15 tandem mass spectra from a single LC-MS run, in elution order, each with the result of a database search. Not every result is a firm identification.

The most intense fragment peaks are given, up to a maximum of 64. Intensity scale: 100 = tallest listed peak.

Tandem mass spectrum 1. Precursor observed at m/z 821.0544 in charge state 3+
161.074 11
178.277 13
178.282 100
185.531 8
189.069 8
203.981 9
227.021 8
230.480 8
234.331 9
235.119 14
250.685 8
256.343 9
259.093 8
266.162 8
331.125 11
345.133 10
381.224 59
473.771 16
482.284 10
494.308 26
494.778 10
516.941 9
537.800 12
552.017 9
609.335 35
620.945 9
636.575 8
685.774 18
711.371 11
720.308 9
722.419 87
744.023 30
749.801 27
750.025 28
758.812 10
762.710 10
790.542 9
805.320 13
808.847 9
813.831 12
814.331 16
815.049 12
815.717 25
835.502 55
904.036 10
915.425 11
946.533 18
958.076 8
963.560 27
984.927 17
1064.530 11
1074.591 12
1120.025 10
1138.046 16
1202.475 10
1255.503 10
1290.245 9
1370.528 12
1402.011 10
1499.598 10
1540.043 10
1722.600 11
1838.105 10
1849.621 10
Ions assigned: 235.119 = PH internal; 266.162 = y2-18; 331.125 = TND internal; 381.224 = y3; 473.771 = y8-17^2; 482.284 = y8^2; 494.308 = y4; 537.800 = y9-17^2; 609.335 = y5; 685.774 = b12^2; 711.371 = y12^2; 722.419 = y6; 749.801 = b13^2; 805.320 = b14-17^2; 813.831 = b14^2; 814.331 = b14^2 13C; 815.049 = parent-18^3; 835.502 = y7; 946.533 = y8-17; 963.560 = y8; 1074.591 = y9-17; 1255.503 = b11; 1370.528 = b12
Likeliest peptide: GM(ox)M(ox)TTVHSYTNDQQILDLPHK
P(correct): 0.90
Elemental formula: C104H165N29O36S2
Bond coverage: 9 of 20
Order not shown by the fragments: G1-Y9, T10-N11, P19-K21

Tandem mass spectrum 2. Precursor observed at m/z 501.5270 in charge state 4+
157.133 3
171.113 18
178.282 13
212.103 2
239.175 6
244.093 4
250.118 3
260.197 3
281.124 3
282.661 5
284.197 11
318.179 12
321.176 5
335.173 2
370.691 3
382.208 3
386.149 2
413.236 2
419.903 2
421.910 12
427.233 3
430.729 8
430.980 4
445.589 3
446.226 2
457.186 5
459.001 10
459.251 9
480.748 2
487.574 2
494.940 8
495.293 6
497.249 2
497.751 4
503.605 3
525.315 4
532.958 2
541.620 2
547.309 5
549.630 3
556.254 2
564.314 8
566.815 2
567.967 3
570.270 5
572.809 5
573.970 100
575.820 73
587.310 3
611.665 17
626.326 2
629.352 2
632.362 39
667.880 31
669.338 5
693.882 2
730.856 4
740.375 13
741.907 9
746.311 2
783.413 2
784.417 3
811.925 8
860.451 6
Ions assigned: 171.113 = b2; 212.103 = PGG internal; 244.093 = DQ internal; 260.197 = y2; 284.197 = b3; 386.149 = PGGC[+71.0371] internal; 421.910 = y11^3; 430.729 = y16^4; 430.980 = y16^4 13C; 445.589 = y12^3; 457.186 = PGGC[+71.0371]A internal; 459.001 = y17^4; 459.251 = y17^4 13C; 495.293 = b6; 503.605 = y13^3; 525.315 = y4; 541.620 = y15^3; 547.309 = y9^2; 566.815 = y10-18^2; 570.270 = PGGC[+71.0371]AI internal; 573.970 = y16^3; 575.820 = y10^2; 611.665 = y17^3; 632.362 = y11^2; 667.880 = y12^2; 669.338 = b7; 740.375 = b8; 783.413 = y14^2; 811.925 = y15^2; 860.451 = y16^2
Likeliest peptide: VALPGGC[+71.0371]AIGSRPIDQHLK
P(correct): 0.90

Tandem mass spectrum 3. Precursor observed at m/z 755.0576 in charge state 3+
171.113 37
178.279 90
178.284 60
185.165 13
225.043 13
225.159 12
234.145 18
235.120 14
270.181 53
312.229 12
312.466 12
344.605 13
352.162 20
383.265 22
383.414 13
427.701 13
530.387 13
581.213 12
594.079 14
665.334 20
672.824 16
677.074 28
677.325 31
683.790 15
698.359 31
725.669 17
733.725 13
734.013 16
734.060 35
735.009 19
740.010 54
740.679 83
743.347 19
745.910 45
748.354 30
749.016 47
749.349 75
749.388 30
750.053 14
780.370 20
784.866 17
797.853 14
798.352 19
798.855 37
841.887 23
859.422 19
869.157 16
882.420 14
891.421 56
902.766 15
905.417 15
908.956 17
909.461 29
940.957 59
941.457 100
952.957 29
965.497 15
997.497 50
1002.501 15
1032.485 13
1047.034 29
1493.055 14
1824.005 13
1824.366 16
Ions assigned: 171.113 = b2; 270.181 = b3; 312.229 = VVI internal; 383.265 = b4; 427.701 = y7^2; 665.334 = y17^3; 698.359 = y18^3; 733.725 = parent-64^3; 749.388 = parent-17^3; 784.866 = y13^2; 841.887 = y14^2; 859.422 = y15-64^2; 882.420 = y15-18^2; 891.421 = y15^2; 905.417 = y8-64; 908.956 = y16-64^2; 909.461 = y16-64^2 13C; 940.957 = y16^2; 941.457 = y16^2 13C; 965.497 = y17-64^2; 997.497 = y17^2; 1047.034 = y18^2
Likeliest peptide: AVVIVVNKWDAVDKDESTM(ox)K
P(correct): 0.90
Elemental formula: C99H163N25O33S
Bond coverage: 7 of 19
Order not shown by the fragments: A1-V2, K8-D13, K14-K20

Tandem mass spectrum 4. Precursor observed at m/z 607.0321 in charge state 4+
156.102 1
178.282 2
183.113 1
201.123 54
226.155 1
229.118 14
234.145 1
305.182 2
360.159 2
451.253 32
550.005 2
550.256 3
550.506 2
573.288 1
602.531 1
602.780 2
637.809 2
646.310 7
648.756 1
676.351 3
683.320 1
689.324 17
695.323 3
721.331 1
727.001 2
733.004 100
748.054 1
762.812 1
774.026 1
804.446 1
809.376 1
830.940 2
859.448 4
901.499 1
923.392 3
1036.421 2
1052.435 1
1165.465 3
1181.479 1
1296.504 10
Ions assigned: 201.123 = a2; 226.155 = PK internal; 229.118 = b2; 234.145 = y2; 305.182 = y3; 360.159 = b3; 451.253 = y8^2; 550.005 = y18^4; 550.256 = y18^4 13C; 550.506 = y18^4 13C2; 573.288 = y10^2; 602.531 = parent-18^4; 602.780 = parent-17^4; 637.809 = y11^2; 646.310 = y16^3; 676.351 = y6; 689.324 = y17^3; 695.323 = y12^2; 733.004 = y18^3; 762.812 = b12^2; 804.446 = y7; 809.376 = y14^2; 901.499 = y8; 923.392 = b7
Likeliest peptide: DIMEYRDLDEEDPKEIEASK
P(correct): 0.99
Elemental formula: C102H161N25O41S
Bond coverage: 13 of 19
Order not shown by the fragments: D1-I2, Y5-R6, E11-D12, E15-E17, S19-K20

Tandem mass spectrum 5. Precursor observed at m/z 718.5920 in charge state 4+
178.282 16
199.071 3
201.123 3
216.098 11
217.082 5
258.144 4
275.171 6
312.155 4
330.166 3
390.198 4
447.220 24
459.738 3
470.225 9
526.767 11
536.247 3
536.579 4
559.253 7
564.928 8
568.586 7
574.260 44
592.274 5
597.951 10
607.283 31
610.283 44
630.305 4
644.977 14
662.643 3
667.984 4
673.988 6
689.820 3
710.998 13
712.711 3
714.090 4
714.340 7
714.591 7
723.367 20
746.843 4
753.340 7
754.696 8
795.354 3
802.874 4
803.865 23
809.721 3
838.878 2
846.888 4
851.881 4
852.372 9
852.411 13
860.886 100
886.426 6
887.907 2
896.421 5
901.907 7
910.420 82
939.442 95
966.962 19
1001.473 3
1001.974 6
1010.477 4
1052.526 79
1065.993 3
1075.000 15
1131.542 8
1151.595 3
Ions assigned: 199.071 = b2-17; 201.123 = TV internal; 216.098 = b2; 217.082 = SE internal; 258.144 = y2-17; 275.171 = y2; 312.155 = ISE-18 internal; 330.166 = ISE internal; 390.198 = y3; 447.220 = y4; 470.225 = y8^2; 526.767 = y9^2; 536.247 = b14^3; 536.579 = b14^3 13C; 574.260 = b15^3; 592.274 = y5-18; 607.283 = b16^3; 610.283 = y5; 644.977 = b17^3; 673.988 = b18^3; 689.820 = b12^2; 714.090 = parent-18^4; 714.340 = parent-17^4; 714.591 = parent-17^4 13C; 723.367 = y6; 746.843 = b13^2; 754.696 = b20^3; 795.354 = b14-17^2; 803.865 = b14^2; 851.881 = b15-18^2; 852.372 = b15-17^2; 852.411 = y7; 860.886 = b15^2; 901.907 = b16-17^2; 910.420 = b16^2; 939.442 = y8; 966.962 = b17^2; 1001.473 = b18-18^2; 1001.974 = b18-17^2; 1010.477 = b18^2; 1052.526 = y9; 1065.993 = b19-18^2; 1075.000 = b19^2; 1131.542 = b20^2; 1151.595 = y10
Likeliest peptide: TNAGC[+71.0371]C[+71.0371]LHVHTVNNNVISELYGDQK
P(correct): 0.90

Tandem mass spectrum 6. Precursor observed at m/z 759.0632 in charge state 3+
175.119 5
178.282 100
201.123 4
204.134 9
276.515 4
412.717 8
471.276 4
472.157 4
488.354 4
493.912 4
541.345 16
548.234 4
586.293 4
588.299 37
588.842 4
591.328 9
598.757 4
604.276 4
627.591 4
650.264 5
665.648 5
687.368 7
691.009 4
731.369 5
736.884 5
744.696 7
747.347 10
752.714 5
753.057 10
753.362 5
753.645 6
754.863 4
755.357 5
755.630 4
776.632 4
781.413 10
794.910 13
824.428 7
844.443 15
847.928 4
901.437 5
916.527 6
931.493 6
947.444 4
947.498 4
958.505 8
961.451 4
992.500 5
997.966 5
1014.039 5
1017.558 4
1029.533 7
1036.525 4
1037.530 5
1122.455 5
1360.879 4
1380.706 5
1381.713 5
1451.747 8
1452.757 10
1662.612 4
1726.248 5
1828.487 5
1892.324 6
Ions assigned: 204.134 = y2; 412.717 = y8^2; 586.293 = y11^2; 588.299 = y6; 687.368 = y7; 753.057 = parent-18^3; 794.910 = b13^2; 824.428 = y8; 844.443 = b14^2; 916.527 = b7; 1036.525 = b18^2; 1380.706 = b11; 1381.713 = b11 13C; 1451.747 = b12; 1452.757 = b12 13C
Likeliest peptide: YLRQELLTSFEAHVPASEGK
P(correct): 0.90
Elemental formula: C102H159N27O32
Bond coverage: 7 of 19
Order not shown by the fragments: Y1-L7, T8-S9, F10-E11, P15-E18, G19-K20

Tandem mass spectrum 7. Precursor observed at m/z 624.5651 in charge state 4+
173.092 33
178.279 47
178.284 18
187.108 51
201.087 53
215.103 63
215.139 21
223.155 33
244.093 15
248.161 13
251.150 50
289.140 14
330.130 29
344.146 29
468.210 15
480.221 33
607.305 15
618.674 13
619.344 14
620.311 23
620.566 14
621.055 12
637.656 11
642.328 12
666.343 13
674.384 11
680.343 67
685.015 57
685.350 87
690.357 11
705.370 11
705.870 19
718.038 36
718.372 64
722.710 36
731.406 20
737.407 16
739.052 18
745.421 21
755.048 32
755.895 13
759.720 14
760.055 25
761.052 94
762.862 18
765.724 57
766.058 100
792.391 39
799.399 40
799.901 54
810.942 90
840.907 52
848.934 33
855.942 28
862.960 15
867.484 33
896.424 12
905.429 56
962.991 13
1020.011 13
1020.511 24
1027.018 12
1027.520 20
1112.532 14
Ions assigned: 173.092 = a2; 201.087 = b2; 244.093 = GAD internal; 330.130 = b3; 620.311 = parent-17^4; 620.566 = parent-17^4 13C; 642.328 = y17^3; 685.015 = y19^3; 685.350 = y19^3 13C; 705.370 = y13^2; 705.870 = y13^2 13C; 722.710 = y20^3; 731.406 = y7; 765.724 = y21^3; 766.058 = y21^3 13C; 792.391 = y14^2; 848.934 = y15^2; 962.991 = y17^2; 1027.018 = y19^2; 1027.520 = y19^2 13C
Likeliest peptide: AEELGADIIC[+71.0371]FGHSHIAGSEVLR
P(correct): 0.90

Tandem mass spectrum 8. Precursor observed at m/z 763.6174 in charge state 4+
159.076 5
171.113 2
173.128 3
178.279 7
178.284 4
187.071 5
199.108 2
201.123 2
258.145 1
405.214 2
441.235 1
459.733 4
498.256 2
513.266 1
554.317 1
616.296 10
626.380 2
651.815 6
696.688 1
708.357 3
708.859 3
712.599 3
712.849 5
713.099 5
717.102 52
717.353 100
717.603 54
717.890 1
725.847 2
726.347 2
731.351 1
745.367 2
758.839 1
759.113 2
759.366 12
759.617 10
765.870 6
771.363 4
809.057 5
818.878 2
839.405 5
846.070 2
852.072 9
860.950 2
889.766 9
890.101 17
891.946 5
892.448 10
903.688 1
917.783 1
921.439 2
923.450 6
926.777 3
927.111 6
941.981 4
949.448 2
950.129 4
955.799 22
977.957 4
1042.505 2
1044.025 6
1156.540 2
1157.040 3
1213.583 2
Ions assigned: 159.076 = a2; 187.071 = b2; 441.235 = EPTL internal; 459.733 = y7^2; 498.256 = b5; 554.317 = PTLEL internal; 616.296 = y10^2; 651.815 = y11^2; 708.357 = y12^2; 708.859 = y12^2 13C; 717.102 = y25^4; 717.353 = y25^4 13C; 717.603 = y25^4 13C2; 759.113 = parent-18^4; 759.366 = parent-17^4; 759.617 = parent-17^4 13C; 765.870 = y13^2; 771.363 = y20^3; 809.057 = y21^3; 818.878 = b15^2; 839.405 = y14^2; 852.072 = y22^3; 889.766 = y23^3; 890.101 = y23^3 13C; 923.450 = y24^3; 949.448 = y16^2; 955.799 = y25^3; 977.957 = y17^2; 1156.540 = y20^2; 1157.040 = y20^2 13C; 1213.583 = y10-18
Likeliest peptide: GEPTLELNDKGGYFDLAPTDLGENC[+71.0371]RR
P(correct): 0.90

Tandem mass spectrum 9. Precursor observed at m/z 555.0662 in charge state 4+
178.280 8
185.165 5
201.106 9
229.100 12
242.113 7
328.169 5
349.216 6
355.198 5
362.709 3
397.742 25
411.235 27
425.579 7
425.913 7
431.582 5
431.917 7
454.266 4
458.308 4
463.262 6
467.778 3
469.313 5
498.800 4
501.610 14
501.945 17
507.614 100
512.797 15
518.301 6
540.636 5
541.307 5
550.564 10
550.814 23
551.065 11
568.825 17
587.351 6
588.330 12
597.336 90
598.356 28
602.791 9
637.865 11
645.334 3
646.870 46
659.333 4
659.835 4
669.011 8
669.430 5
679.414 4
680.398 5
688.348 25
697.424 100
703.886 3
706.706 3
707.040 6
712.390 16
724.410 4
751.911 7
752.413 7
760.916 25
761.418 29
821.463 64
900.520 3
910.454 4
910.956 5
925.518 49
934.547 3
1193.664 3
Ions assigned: 201.106 = PM-28 internal; 229.100 = PM internal; 328.169 = VPM internal; 349.216 = b6^2; 362.709 = y6^2; 397.742 = b7^2; 411.235 = y7^2; 431.582 = y12^3; 431.917 = y12^3 13C; 458.308 = y4; 463.262 = b8^2; 467.778 = y8^2; 469.313 = b4; 507.614 = y14^3; 512.797 = b9^2; 518.301 = y9^2; 540.636 = y15^3; 541.307 = b10^2; 550.564 = parent-18^4; 550.814 = parent-17^4; 551.065 = parent-17^4 13C; 568.825 = y10^2; 587.351 = y5; 588.330 = y11-18^2; 597.336 = y11^2; 598.356 = b5; 637.865 = y12-18^2; 646.870 = y12^2; 669.430 = a6; 679.414 = b6-18; 680.398 = b6-17; 697.424 = b6; 712.390 = y13^2; 724.410 = y6; 751.911 = y14-18^2; 752.413 = y14-18^2 13C; 760.916 = y14^2; 761.418 = y14^2 13C; 821.463 = y7; 925.518 = b8; 934.547 = y8; 1193.664 = y11
Likeliest peptide: KNLIEVPMVGTTIPHEIIGR
P(correct): 0.99
Elemental formula: C99H169N27O28S
Bond coverage: 13 of 19
Order not shown by the fragments: K1-I4, I17-R20

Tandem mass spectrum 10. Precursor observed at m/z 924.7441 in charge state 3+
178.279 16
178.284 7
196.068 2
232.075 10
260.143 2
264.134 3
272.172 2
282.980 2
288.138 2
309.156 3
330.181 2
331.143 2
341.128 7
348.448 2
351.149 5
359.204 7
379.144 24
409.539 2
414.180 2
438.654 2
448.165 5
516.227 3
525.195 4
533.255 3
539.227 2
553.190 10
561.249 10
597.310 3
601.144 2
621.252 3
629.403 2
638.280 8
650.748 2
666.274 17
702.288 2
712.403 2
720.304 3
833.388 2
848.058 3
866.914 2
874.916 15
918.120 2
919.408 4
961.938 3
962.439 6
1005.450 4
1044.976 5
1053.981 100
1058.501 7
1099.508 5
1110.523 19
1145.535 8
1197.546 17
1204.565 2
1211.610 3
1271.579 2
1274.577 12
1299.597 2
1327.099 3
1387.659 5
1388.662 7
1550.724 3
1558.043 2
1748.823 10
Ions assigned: 232.075 = b2; 260.143 = C[+71.0371]L-28 internal; 272.172 = y2; 288.138 = C[+71.0371]L internal; 351.149 = a3; 359.204 = y3; 379.144 = b3; 525.195 = a4; 553.190 = b4; 597.310 = y5; 638.280 = a5; 666.274 = b5; 720.304 = PSC[+71.0371]PTY internal; 874.916 = y15^2; 961.938 = y16^2; 962.439 = y16^2 13C; 1005.450 = y17^2; 1044.976 = y18-18^2; 1053.981 = y18^2; 1058.501 = y9; 1110.523 = y19^2; 1145.535 = y10; 1197.546 = y20^2; 1274.577 = y11; 1299.597 = y22^2; 1387.659 = y12; 1388.662 = y12 13C; 1550.724 = y13; 1748.823 = y15
Likeliest peptide: C[+71.0371]GFC[+71.0371]LPSC[+71.0371]PTYIESGFQETHSPR
P(correct): 0.90

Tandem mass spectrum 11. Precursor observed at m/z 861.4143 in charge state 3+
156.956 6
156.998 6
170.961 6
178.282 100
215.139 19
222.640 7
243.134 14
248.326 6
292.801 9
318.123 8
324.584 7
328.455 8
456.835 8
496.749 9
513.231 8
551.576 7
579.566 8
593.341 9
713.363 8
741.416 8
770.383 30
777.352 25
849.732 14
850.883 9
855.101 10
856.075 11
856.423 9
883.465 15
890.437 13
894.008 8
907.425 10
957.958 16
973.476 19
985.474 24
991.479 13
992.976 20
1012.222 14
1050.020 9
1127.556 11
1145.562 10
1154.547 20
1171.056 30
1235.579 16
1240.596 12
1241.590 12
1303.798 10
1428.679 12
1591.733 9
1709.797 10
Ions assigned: 713.363 = y5; 770.383 = y6; 777.352 = b7; 883.465 = y7; 890.437 = b8; 973.476 = b9-18; 991.479 = b9; 1154.547 = b10; 1240.596 = y10; 1241.590 = b11; 1428.679 = y12; 1591.733 = y13
Likeliest peptide: REAYAADITYSTNNELGFDYLR
P(correct): 0.90
Elemental formula: C114H168N30O39
Bond coverage: 9 of 21
Order not shown by the fragments: R1-D7, N13-E15, F18-R22

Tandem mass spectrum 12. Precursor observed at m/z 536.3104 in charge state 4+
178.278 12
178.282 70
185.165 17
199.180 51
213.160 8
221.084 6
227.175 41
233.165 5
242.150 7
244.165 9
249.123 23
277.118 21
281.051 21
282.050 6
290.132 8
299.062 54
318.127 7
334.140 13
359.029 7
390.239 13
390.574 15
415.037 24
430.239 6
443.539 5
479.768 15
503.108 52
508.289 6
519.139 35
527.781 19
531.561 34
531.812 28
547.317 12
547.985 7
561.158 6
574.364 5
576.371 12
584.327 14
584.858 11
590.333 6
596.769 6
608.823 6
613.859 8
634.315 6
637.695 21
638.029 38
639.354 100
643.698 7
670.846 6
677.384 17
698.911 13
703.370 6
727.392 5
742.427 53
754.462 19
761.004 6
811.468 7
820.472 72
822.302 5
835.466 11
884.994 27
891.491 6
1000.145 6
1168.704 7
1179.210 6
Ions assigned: 199.180 = a2; 227.175 = b2; 242.150 = GLA internal; 334.140 = FEG internal; 479.768 = y18^4; 531.812 = parent-18^4; 547.317 = y16^3; 576.371 = y5; 590.333 = y17^3; 613.859 = y11^2; 639.354 = y18^3; 670.846 = b13^2; 698.911 = y13^2; 727.392 = b14^2; 742.427 = y14^2; 811.468 = y16-18^2; 820.472 = y16^2; 884.994 = y17^2
Likeliest peptide: LLFEGVSGLAHSELLSLTKK
P(correct): 0.90
Elemental formula: C98H164N24O29
Bond coverage: 9 of 19
Order not shown by the fragments: G5-V6, G8-L9, A10-E13, S16-K20

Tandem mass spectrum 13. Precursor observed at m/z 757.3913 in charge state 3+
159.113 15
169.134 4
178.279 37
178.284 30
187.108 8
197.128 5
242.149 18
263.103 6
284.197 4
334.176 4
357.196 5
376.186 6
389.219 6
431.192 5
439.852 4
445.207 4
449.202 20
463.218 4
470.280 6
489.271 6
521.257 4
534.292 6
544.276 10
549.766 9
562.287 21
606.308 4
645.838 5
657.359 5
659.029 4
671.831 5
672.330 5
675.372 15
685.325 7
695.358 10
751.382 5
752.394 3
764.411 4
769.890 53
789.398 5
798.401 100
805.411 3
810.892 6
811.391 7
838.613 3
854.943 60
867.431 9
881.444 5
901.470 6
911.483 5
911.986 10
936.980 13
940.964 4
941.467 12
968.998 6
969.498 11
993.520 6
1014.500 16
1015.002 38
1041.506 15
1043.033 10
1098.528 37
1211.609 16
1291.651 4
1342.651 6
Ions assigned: 159.113 = a2; 169.134 = PV-28 internal; 187.108 = b2; 197.128 = PV internal; 263.103 = FD internal; 284.197 = IIG internal; 334.176 = b3; 376.186 = FDI internal; 431.192 = b4-18; 449.202 = b4; 489.271 = FDII internal; 521.257 = y11^2; 534.292 = a5; 544.276 = b5-18; 549.766 = y12^2; 562.287 = b5; 606.308 = y13^2; 657.359 = b6-18; 671.831 = y14^2; 672.330 = y14^2 13C; 675.372 = b6; 695.358 = y21^3; 751.382 = parent-18^3; 769.890 = y16^2; 789.398 = y17-18^2; 798.401 = y17^2; 854.943 = y18^2; 911.483 = y19^2; 911.986 = y19^2 13C; 968.998 = y20^2; 969.498 = y20^2 13C; 1041.506 = y11; 1098.528 = y12; 1211.609 = y13; 1342.651 = y14
Likeliest peptide: SVFDIIGPVMIGPSSSHTAGAAR
P(correct): 0.90
Elemental formula: C99H160N28O31S
Bond coverage: 10 of 22
Order not shown by the fragments: S1-V2, P8-V9, P13-R23

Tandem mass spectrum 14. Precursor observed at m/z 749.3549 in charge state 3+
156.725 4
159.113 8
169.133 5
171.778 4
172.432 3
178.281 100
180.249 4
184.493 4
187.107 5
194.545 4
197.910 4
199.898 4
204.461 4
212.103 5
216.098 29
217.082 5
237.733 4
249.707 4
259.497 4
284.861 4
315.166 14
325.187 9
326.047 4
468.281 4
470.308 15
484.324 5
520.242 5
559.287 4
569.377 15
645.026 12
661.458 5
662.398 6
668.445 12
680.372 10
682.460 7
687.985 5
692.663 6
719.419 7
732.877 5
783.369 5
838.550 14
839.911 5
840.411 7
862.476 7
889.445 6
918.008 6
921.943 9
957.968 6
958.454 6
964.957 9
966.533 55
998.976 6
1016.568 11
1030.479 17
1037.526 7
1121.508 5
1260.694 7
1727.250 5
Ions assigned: 159.113 = a2; 187.107 = b2; 783.369 = y13^2; 839.911 = y14^2; 840.411 = y14^2 13C; 964.957 = y16^2; 1030.479 = y17^2
Likeliest peptide: SVMSYIDAINLAM(ox)KEEMER
P(correct): 0.40
Could also be: SVMSYIDAINLAMKEEM(ox)ER 0.15; something else 0.45
These differ only in where the modification sits.

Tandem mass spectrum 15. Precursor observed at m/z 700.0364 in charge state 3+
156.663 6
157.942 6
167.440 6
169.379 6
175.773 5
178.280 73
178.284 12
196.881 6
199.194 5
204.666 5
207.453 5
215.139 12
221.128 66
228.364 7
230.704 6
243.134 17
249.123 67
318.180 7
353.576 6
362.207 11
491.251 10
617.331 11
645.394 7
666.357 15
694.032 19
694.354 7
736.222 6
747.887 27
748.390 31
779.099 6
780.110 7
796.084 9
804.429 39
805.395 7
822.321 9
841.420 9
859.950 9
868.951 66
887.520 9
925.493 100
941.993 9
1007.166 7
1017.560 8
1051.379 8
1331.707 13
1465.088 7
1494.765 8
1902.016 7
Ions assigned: 215.139 = IE-28 internal; 221.128 = a2; 243.134 = IE internal; 249.123 = b2; 362.207 = b3; 491.251 = b4; 617.331 = y16^3; 645.394 = y6; 666.357 = y12^2; 694.032 = parent-18^3; 694.354 = parent-17^3; 747.887 = y13^2; 748.390 = y13^2 13C; 804.429 = y14^2; 859.950 = y15-18^2; 868.951 = y15^2; 887.520 = y8; 925.493 = y16^2; 1331.707 = y12; 1494.765 = y13
Likeliest peptide: TFIEIYSDLEELADIAKK
P(correct): 0.90
Elemental formula: C96H152N20O32
Bond coverage: 7 of 17
Order not shown by the fragments: T1-F2, S7-E10, E11-L12, A13-K18

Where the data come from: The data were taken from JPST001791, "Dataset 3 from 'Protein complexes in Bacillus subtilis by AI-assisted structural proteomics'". The biological material was derived from Bacillus subtilis subsp. subtilis str. 168. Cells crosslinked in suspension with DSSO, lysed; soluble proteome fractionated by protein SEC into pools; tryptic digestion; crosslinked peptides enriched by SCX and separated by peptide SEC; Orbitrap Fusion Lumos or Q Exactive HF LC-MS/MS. Sample details: strain: 168; material: cells, soluble proteome; treatment: in-cell crosslinking with DSSO; extract: crosslinked peptides enriched by cation exchange and size exclusion chromatography. Protein digestion was performed with trypsin. The instrument used was Orbitrap Fusion Lumos.